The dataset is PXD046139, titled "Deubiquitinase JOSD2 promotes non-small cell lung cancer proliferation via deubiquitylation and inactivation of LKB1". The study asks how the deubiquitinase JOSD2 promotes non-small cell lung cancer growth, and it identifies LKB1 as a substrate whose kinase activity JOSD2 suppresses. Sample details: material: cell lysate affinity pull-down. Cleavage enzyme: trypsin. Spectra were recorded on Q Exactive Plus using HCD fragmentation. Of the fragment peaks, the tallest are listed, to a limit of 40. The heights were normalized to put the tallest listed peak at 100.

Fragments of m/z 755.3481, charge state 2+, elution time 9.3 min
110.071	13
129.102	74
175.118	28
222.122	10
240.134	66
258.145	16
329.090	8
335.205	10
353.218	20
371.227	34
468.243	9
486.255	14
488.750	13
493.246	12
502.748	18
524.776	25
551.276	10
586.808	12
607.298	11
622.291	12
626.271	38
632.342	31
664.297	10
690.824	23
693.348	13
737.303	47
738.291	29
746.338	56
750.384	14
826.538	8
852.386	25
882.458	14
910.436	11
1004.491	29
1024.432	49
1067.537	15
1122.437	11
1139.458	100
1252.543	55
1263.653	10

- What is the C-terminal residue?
  R = arginine.

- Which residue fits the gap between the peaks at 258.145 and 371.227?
  The residue matching the gap of 113.082 is leucine or isoleucine (L/I), residue mass 113.084.

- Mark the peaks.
  175.118	y1
240.134	b2-H2O
258.145	b2
353.218	b3-H2O
371.227	b3
468.243	b4-H2O
486.255	b4
493.246	y4
622.291	y5
690.824	y12++
746.338	precursor-H2O++
852.386	y7
1024.432	y9
1122.437	y10-NH3
1139.458	y10
1252.543	y11

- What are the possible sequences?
  EKLN(+0.98)GDTEEGFNR (prob. 0.99)

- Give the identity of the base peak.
  m/z 1139.458, ion y10, the last 10 residues (NGDTEEGFNR), charge 1+.

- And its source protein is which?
  ATP-dependent RNA helicase DDX50 (DDX50, Q9BQ39), residues 68 to 80.

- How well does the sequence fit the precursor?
  Calculated m/z 755.3444 implies an error of +4.9 ppm.

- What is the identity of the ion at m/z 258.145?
  The ion observed at m/z 258.145 is b2. It represents the first 2 residues (EK), charge 1+.